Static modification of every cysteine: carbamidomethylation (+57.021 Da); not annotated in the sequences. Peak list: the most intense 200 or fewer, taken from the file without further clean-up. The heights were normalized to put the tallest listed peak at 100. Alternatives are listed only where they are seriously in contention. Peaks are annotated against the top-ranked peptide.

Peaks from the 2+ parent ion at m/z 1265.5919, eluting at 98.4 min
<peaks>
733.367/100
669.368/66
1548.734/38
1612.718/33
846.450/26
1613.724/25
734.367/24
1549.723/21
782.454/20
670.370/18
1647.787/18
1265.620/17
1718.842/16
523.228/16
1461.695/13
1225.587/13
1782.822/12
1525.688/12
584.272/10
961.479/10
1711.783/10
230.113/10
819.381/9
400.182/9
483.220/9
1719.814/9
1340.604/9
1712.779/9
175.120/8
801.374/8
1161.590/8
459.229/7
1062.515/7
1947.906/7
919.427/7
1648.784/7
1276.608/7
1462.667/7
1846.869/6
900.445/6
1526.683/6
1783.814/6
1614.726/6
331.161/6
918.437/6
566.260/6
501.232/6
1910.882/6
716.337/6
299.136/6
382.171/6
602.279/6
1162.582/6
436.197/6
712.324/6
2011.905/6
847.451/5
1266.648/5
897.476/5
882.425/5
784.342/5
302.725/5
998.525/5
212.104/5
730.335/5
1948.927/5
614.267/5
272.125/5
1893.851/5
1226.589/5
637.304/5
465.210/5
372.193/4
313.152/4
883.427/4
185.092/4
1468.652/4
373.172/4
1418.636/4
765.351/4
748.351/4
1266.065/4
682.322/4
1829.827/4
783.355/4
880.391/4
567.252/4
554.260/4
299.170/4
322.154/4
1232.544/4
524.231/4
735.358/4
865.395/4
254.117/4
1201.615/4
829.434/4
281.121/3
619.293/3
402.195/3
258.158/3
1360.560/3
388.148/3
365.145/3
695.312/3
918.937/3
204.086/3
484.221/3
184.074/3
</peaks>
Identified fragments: {"175.120": "y1 +R", "322.154": "y2 +M[Oxidation]", "436.197": "y3 +N", "523.228": "y4 +S", "733.367": "y6 +PL", "846.450": "y7 +I", "961.479": "y8 +D", "1225.587": "y10 +YT", "1340.604": "y11 +D", "1525.688": "y13 +GQ", "1612.718": "y14 +S", "1711.783": "y15 +V", "1782.822": "y16 +A", "1910.882": "y17 +Q", "2011.905": "y18 +T", "230.113": "b3 +GAT", "748.351": "b8", "819.381": "b9 +A", "918.437": "b10 +V", "1062.515": "b12 +SG", "1468.652": "b15 +QDY", "258.158": "y2-CH4SO", "459.229": "y4-CH4SO", "619.293": "y5-NH3", "669.368": "y6-CH4SO", "716.337": "y6-NH3", "782.454": "y7-CH4SO", "829.434": "y7-NH3", "897.476": "y8-CH4SO", "998.525": "y9-CH4SO", "1161.590": "y10-CH4SO", "1276.608": "y11-CH4SO", "1461.695": "y13-CH4SO", "1548.734": "y14-CH4SO", "1647.787": "y15-CH4SO", "1893.851": "y17-NH3", "212.104": "b3-H2O", "299.136": "b4-H2O", "400.182": "b5-H2O", "501.232": "b6-H2O", "602.279": "b7-H2O", "730.335": "b8-H2O", "801.374": "b9-H2O", "900.445": "b10-H2O", "299.170": "QAV internal", "313.152": "TTQ-H2O internal", "331.161": "TTQ internal", "388.148": "SGQD internal", "402.195": "TTQA internal", "524.231": "y4 13C", "670.370": "y6-CH4SO 13C", "734.367": "y6 13C", "847.451": "y7 13C", "1226.589": "y10 13C", "1526.683": "y13 13C", "1613.724": "y14 13C", "1614.726": "y14 13C2", "1648.784": "y15-CH4SO 13C", "1712.779": "y15 13C", "1783.814": "y16 13C"}
Peptide matches:
#1 GATSTTTQAVSGQDYTDIPLSNM[Oxidation]R (0.99)
Elemental formula: C103H168N30O42S | Mass error: +1.6 ppm | Explained intensity: 72% | Bonds covered: 18 of 23 | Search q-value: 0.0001 | Species: Caenorhabditis elegans | Observed mass: 2529.169 Da

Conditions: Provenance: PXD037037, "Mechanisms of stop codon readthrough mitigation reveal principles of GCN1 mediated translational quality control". Organisms in this study: Caenorhabditis elegans and Homo sapiens. Protein digestion was performed with trypsin. The instrument in this experiment was Q Exactive HF; ions were fragmented by HCD.